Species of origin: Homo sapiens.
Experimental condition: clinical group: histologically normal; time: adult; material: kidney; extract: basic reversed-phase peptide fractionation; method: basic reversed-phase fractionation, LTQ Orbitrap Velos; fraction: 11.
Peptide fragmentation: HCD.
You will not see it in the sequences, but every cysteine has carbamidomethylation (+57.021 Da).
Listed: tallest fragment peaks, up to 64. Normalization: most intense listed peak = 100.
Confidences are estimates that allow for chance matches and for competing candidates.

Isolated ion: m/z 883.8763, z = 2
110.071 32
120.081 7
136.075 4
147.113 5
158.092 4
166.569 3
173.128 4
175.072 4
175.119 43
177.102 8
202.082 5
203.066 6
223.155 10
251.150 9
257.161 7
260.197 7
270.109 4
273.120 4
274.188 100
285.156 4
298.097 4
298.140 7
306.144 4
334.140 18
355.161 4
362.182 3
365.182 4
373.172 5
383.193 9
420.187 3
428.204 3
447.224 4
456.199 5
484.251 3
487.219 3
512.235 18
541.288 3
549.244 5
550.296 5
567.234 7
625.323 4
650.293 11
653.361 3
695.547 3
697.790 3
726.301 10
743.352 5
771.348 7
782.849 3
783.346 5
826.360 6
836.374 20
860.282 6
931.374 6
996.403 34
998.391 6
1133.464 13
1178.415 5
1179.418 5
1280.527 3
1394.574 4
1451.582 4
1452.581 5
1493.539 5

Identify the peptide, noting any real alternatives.
N[+0.9840]SLGGGFHCWTCDVR
Confidence in the match: confident, 99%
Runners-up: none

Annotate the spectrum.
175.119: y1 | 274.188: y2 | 549.244: y4 | 650.293: y5 | 836.374: y6 | 996.403: y7 | 1133.464: y8 | 567.234: y8^2+ | 1280.527: y9 | 1394.574: y11 | 697.790: y11^2+ | 726.301: y12^2+ | 782.849: y13^2+ | 826.360: y14^2+ | 203.066: b2 | 373.172: b4 | 487.219: b6 | 771.348: b8 | 931.374: b9 | 158.092: y1-17 | 257.161: y2-17 | 298.140: b3-18 | 355.161: b4-18 | 175.072: a2 | 743.352: a8 | 285.156: LGGG internal | 298.097: HC internal | 110.071: H immonium | 120.081: F immonium | 783.346: y13^2+ iso1

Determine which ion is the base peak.
The identity of the m/z 274.188 peak is y2: the last 2 residues (VR), charge 1+.

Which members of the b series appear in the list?
b2, b4, b6, b8 and b9.

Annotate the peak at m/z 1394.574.
For m/z 1394.574, the assignment is y11: the last 11 residues (GGFHCWTCDVR), charge 1+.